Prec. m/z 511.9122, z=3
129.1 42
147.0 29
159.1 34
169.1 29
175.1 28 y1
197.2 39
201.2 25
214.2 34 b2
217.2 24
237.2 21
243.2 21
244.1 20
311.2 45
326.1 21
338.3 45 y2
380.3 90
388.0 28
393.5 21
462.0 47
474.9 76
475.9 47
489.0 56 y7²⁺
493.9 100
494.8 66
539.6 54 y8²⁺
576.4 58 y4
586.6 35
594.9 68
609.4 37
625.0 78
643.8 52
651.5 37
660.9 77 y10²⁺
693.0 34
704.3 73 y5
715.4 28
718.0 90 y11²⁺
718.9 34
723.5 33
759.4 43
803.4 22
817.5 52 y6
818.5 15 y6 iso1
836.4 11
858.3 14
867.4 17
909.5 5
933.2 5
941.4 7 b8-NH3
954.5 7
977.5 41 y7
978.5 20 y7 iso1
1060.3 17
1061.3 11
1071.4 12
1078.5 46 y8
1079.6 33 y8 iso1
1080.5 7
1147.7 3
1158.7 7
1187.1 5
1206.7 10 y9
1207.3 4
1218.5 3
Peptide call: VNNQTC[+57.0215]IQTHYR
ID confidence: confident
PTMs: carbamidomethylation on C6
Formula: C63H100N22O21S
Calculated monoisotopic mass: 1532.7154 Da
Precursor mass error: -0.4 ppm
Bonds covered: 10 of 11
From protein: Titin isoform X1 (ttn.2, A0AC58GHF7)
Position in protein: 26998-27009
Protein's organism: Danio rerio
Neutral mass: 1532.715 Da
Order not fixed by the main ion series: T9-H10

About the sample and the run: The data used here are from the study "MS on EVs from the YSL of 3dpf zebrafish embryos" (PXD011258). The biological source of the sample is Danio rerio. Sample conditions: material: extracellular vesicles. The peptides come from proteins digested with trypsin. The peptide ions were fragmented by HCD; the mass spectrometer was LTQ Orbitrap. MS2 resolution: low (0.5 m/z tolerance).